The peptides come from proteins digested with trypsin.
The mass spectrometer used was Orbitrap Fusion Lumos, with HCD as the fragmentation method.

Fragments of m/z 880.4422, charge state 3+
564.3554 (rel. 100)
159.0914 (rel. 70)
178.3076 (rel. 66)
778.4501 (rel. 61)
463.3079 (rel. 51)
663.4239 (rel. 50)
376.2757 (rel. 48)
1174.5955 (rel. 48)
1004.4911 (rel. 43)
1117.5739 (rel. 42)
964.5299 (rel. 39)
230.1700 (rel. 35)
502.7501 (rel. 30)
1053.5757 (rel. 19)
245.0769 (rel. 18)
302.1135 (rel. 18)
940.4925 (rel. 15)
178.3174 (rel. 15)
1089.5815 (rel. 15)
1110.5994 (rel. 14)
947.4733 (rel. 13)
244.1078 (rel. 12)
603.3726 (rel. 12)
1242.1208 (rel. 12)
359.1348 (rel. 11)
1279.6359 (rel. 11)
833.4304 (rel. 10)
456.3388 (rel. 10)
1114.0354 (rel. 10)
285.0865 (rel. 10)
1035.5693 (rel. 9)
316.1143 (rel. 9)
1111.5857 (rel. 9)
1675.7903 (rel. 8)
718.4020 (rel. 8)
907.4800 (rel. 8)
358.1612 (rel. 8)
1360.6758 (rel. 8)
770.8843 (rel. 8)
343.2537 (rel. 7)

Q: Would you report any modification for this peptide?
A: Yes, the following: a TMT 6/10/11-plex tag on the N-terminus, oxidation on M3 and a TMT 6/10/11-plex tag on K19.

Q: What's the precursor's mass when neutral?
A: The neutral mass is 2638.305 Da, from (m/z − 1.00728) × 3.

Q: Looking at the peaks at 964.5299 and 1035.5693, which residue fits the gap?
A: With a residue mass of 71.0371, alanine (A) matches the gap of 71.0394.

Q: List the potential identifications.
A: (tmt)-LLM(ox)DDNGLGWDEAWDVTSK(tmt) (0.99)

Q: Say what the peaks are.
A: {"159.0914": "immonium W", "230.1700": "whole tag", "244.1078": "int GW", "245.0769": "int DE", "302.1135": "int WD", "316.1143": "int DEA", "343.2537": "b1", "359.1348": "int GWD", "376.2757": "y1", "456.3388": "b2", "463.3079": "y2", "564.3554": "y3", "603.3726": "b3", "663.4239": "y4", "718.4020": "b4", "778.4501": "y5", "833.4304": "b5", "940.4925": "b7-CH4SO", "947.4733": "b6", "964.5299": "y6", "1004.4911": "b7", "1035.5693": "y7", "1053.5757": "b8-CH4SO", "1089.5815": "a8", "1110.5994": "b9-CH4SO", "1117.5739": "b8", "1174.5955": "b9", "1279.6359": "y9", "1360.6758": "b10", "1675.7903": "b13"}

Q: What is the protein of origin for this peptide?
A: Alpha-glucan phosphorylase 2, cytosolic (PHS2, Q9SD76), residues 354 to 372 (other genes whose proteins hold it: 2).

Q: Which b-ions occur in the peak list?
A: b1, b2, b3, b4, b5, b6, b7, b8, b9, b10 and b13.

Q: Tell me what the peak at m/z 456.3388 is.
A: At m/z 456.3388: b2, corresponding to the first 2 residues (LL), charge 1+.

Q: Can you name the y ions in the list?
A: y1, y2, y3, y4, y5, y6, y7 and y9.